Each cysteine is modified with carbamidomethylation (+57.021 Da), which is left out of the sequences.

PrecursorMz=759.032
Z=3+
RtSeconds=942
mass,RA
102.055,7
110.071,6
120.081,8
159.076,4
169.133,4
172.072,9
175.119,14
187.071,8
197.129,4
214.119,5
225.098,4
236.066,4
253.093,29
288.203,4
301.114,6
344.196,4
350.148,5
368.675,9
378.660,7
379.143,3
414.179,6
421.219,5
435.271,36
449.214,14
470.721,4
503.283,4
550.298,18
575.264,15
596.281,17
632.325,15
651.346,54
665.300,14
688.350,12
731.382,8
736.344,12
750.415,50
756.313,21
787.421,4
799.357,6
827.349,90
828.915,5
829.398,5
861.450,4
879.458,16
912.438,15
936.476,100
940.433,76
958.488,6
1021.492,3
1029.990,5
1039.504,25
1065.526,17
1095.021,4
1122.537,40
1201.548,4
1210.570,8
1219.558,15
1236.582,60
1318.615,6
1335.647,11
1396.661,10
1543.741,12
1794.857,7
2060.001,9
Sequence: DHPVFCALVNGEGEVTDFLR
Estimated confidence: firm, 99%
PTMs: only the fixed ones; Chemical formula: C100H151N27O32S; Calculated mass: 2274.0739 Da; Share of listed intensity explained: 86%; Bonds covered: 18 of 19; Precursor neutral mass: 2274.074 Da; Order taken from the database: D1-H2
What each peak is: {"175.12": "y1", "288.20": "y2", "435.27": "y3", "550.30": "y4", "651.35": "y5", "750.42": "y6", "879.46": "y7", "936.48": "y8", "1065.53": "y9", "1122.54": "y10", "1236.58": "y11", "1335.65": "y12", "253.09": "b2", "350.15": "b3", "449.21": "b4", "596.28": "b5", "756.31": "b6", "378.66": "b6(2+)", "827.35": "b7", "414.18": "b7(2+)", "940.43": "b8", "470.72": "b8(2+)", "1039.50": "b9", "1210.57": "b11", "861.45": "y7-H2O", "1219.56": "y11-NH3", "1318.62": "y12-NH3", "1021.49": "b9-H2O", "225.10": "a2", "421.22": "a4", "799.36": "a7", "912.44": "a8", "159.08": "internal GE-CO", "169.13": "internal PV-CO", "172.07": "internal NG", "187.07": "internal GE", "197.13": "internal PV", "214.12": "internal VN", "301.11": "internal NGE", "344.20": "internal PVF", "379.14": "internal FCA", "575.26": "internal PVFCA", "688.35": "internal PVFCAL", "102.06": "E immonium", "110.07": "H immonium", "120.08": "F immonium"}

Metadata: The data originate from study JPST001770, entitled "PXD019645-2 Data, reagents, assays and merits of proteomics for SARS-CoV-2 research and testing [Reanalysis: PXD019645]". Protein cleavage by trypsin. Acquisition was done on Orbitrap Fusion Lumos.